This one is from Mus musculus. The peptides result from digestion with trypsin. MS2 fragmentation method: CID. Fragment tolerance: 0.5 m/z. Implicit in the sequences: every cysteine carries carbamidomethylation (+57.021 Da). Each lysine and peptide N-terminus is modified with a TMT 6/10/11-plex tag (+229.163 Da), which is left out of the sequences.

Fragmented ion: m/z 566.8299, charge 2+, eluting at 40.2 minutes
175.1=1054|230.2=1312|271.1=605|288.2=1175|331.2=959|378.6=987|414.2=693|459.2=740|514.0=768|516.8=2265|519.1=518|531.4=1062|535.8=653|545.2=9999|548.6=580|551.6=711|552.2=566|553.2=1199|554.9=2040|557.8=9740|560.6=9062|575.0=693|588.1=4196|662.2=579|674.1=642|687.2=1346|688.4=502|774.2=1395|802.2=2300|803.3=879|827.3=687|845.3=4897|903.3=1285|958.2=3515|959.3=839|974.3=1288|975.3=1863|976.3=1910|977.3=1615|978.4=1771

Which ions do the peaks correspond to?
ion	m/z
y1+	175.1
y2+	288.2
y5+	545.2
y6+	674.1
y7+	802.2
b1+	331.2
b2+	459.2
b3+	588.1
b4+	687.2
b5+	774.2
b6+	845.3
b7+	958.2
y2-NH3+	271.1
b6-H2O+	827.3
precursor-H2O++	557.8
y7+ 13C	803.3
b7+ 13C	959.3

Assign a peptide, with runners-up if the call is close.
TQEVSALR [99%]

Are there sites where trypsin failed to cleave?
Zero missed sites.

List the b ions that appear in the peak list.
b1, b2, b3, b4, b5, b6 and b7.